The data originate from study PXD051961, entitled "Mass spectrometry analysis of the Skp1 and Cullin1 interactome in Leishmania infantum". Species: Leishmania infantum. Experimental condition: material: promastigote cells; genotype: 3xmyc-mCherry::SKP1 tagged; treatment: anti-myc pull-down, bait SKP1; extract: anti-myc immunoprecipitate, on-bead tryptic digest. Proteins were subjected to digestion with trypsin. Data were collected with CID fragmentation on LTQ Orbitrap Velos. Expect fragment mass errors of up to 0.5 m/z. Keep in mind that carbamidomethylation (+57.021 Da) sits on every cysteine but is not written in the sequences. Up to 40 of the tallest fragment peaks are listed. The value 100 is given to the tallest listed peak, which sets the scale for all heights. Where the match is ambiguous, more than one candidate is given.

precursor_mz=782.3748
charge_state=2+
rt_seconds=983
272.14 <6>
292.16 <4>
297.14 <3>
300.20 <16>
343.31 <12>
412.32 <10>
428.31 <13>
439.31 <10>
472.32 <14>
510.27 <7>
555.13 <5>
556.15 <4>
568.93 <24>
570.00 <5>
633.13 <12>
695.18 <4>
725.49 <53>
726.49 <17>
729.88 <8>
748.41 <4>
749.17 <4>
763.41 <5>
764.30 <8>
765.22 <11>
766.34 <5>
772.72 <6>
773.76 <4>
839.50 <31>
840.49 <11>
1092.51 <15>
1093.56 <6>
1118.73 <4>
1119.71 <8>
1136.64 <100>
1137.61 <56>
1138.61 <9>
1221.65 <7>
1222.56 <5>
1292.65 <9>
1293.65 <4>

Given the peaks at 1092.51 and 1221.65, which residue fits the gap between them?
The match is glutamate (E): gap 129.14, residue mass 129.04.

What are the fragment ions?
| m/z | ion |
|---|---|
| 343.31 | y3 +APR |
| 472.32 | y4 +E |
| 725.49 | y7 +PGV |
| 839.50 | y8 +N |
| 1136.64 | y11 +PAE |
| 568.93 | y11(2+) |
| 633.13 | y12(2+) +Q |
| 300.20 | b3 +(ac)-ADA |
| 428.31 | b4 +Q |
| 1092.51 | b11 |
| 1221.65 | b12 +E |
| 1292.65 | b13 +A |
| 1118.73 | y11-18 |
| 1119.71 | y11-17 |
| 726.49 | y7 iso1 |
| 840.49 | y8 iso1 |
| 1093.56 | b11 iso1 |
| 1137.61 | y11 iso1 |
| 1222.56 | b12 iso1 |
| 1293.65 | b13 iso1 |

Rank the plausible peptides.
(ac)-ADAQPAENPGVEAPR
How sure: 0.99

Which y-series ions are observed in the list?
y3, y4, y7, y8, y11 and y12.

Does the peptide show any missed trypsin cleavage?
None.

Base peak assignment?
Ion: y11. m/z: 1136.64. Corresponds to the last 11 residues (PAENPGVEAPR), charge 1+.

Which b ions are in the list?
b3, b4, b11, b12 and b13.